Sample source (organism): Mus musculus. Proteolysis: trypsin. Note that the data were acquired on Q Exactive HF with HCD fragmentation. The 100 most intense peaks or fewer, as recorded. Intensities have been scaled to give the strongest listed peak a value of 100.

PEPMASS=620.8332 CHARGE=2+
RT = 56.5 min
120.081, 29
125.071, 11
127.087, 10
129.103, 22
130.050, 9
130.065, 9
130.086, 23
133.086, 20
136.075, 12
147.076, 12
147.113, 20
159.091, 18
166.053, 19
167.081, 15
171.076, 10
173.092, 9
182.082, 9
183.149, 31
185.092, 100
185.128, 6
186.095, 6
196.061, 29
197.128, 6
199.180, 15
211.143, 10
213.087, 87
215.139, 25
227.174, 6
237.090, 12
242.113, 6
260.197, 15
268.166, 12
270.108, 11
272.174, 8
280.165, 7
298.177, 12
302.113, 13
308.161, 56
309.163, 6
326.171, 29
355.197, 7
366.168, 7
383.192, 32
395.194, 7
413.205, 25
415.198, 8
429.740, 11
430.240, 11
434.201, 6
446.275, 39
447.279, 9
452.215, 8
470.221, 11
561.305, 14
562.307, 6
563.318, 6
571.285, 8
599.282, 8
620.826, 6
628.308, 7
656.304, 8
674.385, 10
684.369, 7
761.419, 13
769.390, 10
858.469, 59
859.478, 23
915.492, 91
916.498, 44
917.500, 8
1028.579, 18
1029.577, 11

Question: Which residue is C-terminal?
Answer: Lysine (K).

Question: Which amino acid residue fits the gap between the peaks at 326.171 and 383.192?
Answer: A residue mass of 57.021, that of glycine (G), matches the observed gap of 57.021.

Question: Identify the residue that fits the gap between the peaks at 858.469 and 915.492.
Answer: Observed 57.023, residue mass 57.021, matched to glycine (G).

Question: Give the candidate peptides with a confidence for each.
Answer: DPLGPSLDWLK
Confidence: confident, 99%
Close rivals: none

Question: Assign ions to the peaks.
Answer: 129.103 [y(1)-H2O], 130.086 [y(1)-NH3], 147.113 [y(1)], 159.091 [Imm-W], 183.149 [PL-CO internal], 185.092 [a(2)], 186.095 [a(2) 13C], 211.143 [PL internal], 213.087 [b(2)], 242.113 [GPS internal], 260.197 [y(2)], 268.166 [PLG internal], 298.177 [a(3)], 302.113 [DW internal], 308.161 [b(3)-H2O], 309.163 [b(3)-H2O 13C], 326.171 [b(3)], 355.197 [a(4)], 383.192 [b(4)], 413.205 [PSLD internal], 415.198 [LDW internal], 429.740 [y(7)^2], 430.240 [y(7)^2 13C], 446.275 [y(3)], 447.279 [y(3) 13C], 561.305 [y(4)], 562.307 [y(4) 13C], 563.318 [y(10)^2], 599.282 [PSLDW internal], 674.385 [y(5)], 761.419 [y(6)], 858.469 [y(7)], 859.478 [y(7) 13C], 915.492 [y(8)], 916.498 [y(8) 13C], 917.500 [y(8) 13C2], 1028.579 [y(9)], 1029.577 [y(9) 13C]

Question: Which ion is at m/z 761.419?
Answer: Peak at m/z 761.419, assigned y(6): the last 6 residues (SLDWLK), charge 1+.

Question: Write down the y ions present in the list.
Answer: y1, y2, y3, y4, y5, y6, y7, y8, y9 and y10.

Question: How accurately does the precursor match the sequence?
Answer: The expected m/z is 620.8322, making the error +1.5 ppm.